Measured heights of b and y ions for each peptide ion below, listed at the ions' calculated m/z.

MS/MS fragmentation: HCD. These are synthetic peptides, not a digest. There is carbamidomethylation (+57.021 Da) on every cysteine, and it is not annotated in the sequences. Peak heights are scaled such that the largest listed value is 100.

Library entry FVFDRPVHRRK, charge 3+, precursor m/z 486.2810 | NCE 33
147.113	86	y1
230.161	3	y3^2
247.144	48	b2
298.691	7	y4^2
303.214	14	y2
396.751	21	y6^2
474.802	79	y7^2
532.315	17	y8^2
605.849	100	y9^2
655.384	41	y10^2
792.495	7	y6
861.462	7	b7

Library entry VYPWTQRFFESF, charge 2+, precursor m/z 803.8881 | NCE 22
166.086	1	y1
253.118	3	y2
263.139	6	b2
382.161	1	y3
672.822	100	y10^2
677.833	3	b10^2
721.349	3	b11^2
754.354	5	y11^2
931.478	1	b7
960.457	1	y7
1061.505	4	y8
1078.547	1	b8
1225.615	2	b9
1247.584	2	y9
1344.637	13	y10
1354.658	2	b10

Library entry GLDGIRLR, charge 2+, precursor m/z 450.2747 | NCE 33
171.113	13	b2
175.119	24	y1
286.140	3	b3
288.203	8	y2
307.708	100	y5^2
343.161	2	b4
365.222	4	y6^2
421.764	2	y7^2
444.304	2	y3
612.346	6	b6
614.410	3	y5
725.430	2	b7
729.437	5	y6

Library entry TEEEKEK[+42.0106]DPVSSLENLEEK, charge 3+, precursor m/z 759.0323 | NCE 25
147.113	8	y1
203.103	13	y3^2
231.098	24	b2
276.155	4	y2
360.140	8	b3
405.198	2	y3
437.729	4	y7^2
516.230	16	b8^2
518.282	3	y4
524.761	3	y9^2
564.756	26	b9^2
614.291	21	b10^2
622.822	21	y11^2
632.325	13	y5
657.807	4	b11^2
761.368	35	y6
874.452	20	y7
893.957	14	y15^2
958.478	19	y16^2
961.484	28	y8
1023.000	36	y17^2
1031.453	42	b8
1048.516	100	y9
1087.521	3	y18^2
1227.574	14	b10
1244.637	3	y11

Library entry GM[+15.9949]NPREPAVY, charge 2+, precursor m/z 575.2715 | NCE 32
182.081	56	y1
205.064	15	b2
281.150	20	y2
319.107	6	b3
351.155	2	b6^2
399.682	2	b7^2
435.200	16	b8^2
449.239	3	y4
484.735	5	b9^2
572.261	4	b5
701.304	14	b6
734.383	3	y6
798.356	1	b7
831.436	26	y7
869.393	100	b8
945.479	28	y8
968.462	46	b9

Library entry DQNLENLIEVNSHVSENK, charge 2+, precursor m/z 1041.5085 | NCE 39
147.113	5	y1
244.093	100	b2
261.156	19	y2
358.136	55	b3
390.198	3	y3
471.220	22	b4
477.230	28	y4
576.299	13	y5
600.262	6	b5
713.358	13	y6
800.390	11	y7
827.389	5	b7
914.433	10	y8
1013.501	8	y9
1142.544	7	y10
1255.628	7	y11
1368.712	3	y12